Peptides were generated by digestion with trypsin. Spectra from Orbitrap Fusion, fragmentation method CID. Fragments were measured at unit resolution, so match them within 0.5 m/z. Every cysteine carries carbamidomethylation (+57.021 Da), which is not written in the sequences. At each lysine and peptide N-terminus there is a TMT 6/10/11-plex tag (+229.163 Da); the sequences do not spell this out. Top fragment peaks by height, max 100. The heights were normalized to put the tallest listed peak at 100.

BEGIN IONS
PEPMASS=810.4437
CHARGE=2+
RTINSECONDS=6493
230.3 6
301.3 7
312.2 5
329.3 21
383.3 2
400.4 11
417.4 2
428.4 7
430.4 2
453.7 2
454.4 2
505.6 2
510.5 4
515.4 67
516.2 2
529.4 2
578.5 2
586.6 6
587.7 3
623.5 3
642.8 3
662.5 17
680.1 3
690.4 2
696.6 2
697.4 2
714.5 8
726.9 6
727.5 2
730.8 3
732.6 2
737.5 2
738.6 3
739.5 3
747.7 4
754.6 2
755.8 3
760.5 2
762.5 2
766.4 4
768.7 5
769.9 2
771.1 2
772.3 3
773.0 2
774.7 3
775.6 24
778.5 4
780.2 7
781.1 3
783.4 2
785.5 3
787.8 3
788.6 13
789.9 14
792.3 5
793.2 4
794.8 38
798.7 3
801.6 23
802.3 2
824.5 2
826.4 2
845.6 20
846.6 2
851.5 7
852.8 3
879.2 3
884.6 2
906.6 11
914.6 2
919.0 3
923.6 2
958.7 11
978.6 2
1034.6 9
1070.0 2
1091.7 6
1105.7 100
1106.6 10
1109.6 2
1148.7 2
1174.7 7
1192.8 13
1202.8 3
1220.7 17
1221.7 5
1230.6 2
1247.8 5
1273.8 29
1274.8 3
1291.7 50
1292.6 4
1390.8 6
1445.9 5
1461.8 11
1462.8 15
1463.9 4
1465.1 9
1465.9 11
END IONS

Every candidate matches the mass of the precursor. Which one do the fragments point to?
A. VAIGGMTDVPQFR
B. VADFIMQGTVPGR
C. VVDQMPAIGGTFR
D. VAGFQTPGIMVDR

B: VADFIMQGTVPGR.

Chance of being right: 0.99
Fragment ions:
mz,ion
1105.7,y10+
515.4,b3+
1291.7,y12+
1273.8,b10-H2O+
775.6,b5+
801.6,precursor-H2O++
329.3,y3+ or b1+
845.6,y8+
1220.7,y11+
662.5,b4+
1192.8,b9+
906.6,b6+
958.7,y9+
400.4,b2+
1106.6,y10+ isotope
1034.6,b7+
714.5,y7+
1174.7,b9-H2O+
301.3,a1+
428.4,y4+
1091.7,b8+
1221.7,y11+ isotope
312.2,y3-NH3+
1445.9,b12+
1292.6,y12+ isotope
1202.8,y11-H2O+
846.6,y8+ isotope
529.4,y5+